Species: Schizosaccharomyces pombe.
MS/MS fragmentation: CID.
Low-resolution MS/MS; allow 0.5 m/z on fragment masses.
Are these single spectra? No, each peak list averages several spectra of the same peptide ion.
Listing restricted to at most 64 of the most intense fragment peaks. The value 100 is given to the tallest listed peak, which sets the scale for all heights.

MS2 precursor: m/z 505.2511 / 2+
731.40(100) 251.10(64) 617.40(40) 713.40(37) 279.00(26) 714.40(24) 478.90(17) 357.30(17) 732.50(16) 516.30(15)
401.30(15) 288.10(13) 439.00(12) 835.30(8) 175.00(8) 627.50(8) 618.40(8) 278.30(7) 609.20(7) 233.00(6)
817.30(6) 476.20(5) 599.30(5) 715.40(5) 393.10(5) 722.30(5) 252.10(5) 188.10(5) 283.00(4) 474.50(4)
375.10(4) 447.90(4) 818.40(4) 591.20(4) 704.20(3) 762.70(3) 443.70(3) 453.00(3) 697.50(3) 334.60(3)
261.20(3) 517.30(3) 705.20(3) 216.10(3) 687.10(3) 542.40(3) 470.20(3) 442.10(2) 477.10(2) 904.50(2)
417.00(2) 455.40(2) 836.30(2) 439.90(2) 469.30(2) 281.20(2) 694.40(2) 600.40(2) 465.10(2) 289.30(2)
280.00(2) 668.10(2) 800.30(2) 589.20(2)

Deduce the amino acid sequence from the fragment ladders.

A precursor at m/z 505.2511 with charge 2+ means a neutral mass of 1008.488 Da.

y series (read from the C-terminus; start 19.018, water plus a proton):
y1 175.00: +155.98 = R
y2 288.10: +113.10 = L/I
y3 401.30: +113.20 = L/I
y4 516.30: +115.00 = D
y5 617.40: +101.10 = T
y6 731.40: +114.00 = N
What remains between the final y ion and the whole peptide (MH+)? 278.09 = tentatively D + Y, or F + M, or M + M(+15.99), order unknown

b series read N-terminus first; origin at a proton (1.007):
b2 279.00: +277.99 = tentatively D + Y, or F + M, or M + M(+15.99), order unknown
b3 393.10: +114.10 = N
b5 609.20: +216.10 = tentatively C + L/I, or D + T, or E + S, order unknown
b6 722.30: +113.10 = L/I
b7 835.30: +113.00 = L/I
The gap from the last b ion to the whole peptide (MH+, less water) is 156.18, which corresponds to R

So far the sequence reads [277.99 Da]NTDLLR, with masses in place of the unread parts. L is written for L/I.

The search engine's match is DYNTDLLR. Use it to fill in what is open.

The gap of 277.99 is DY, calculated 278.090.
Its calculated mass is 1008.488 Da, and the precursor gives 1008.488.

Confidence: 99%
Fragment annotation: y1 +R (175.00), y2 +L (288.10), y3 +L (401.30), y4 +D (516.30), y5 +T (617.40), y6 +N (731.40), b2 +DY (279.00), b3 +N (393.10), b5 +TD (609.20), b6 +L (722.30), b7 +L (835.30), y5-H2O (599.30), y6-H2O (713.40), y6-H2O^2 (357.30), y7-H2O^2 (439.00), b3-H2O (375.10), b4-H2O (476.20), b5-H2O (591.20), b6-H2O (704.20), b7-H2O (817.30), a2 (251.10), y4+i (517.30), y5+i (618.40), y6+i (732.50), b7+i (836.30)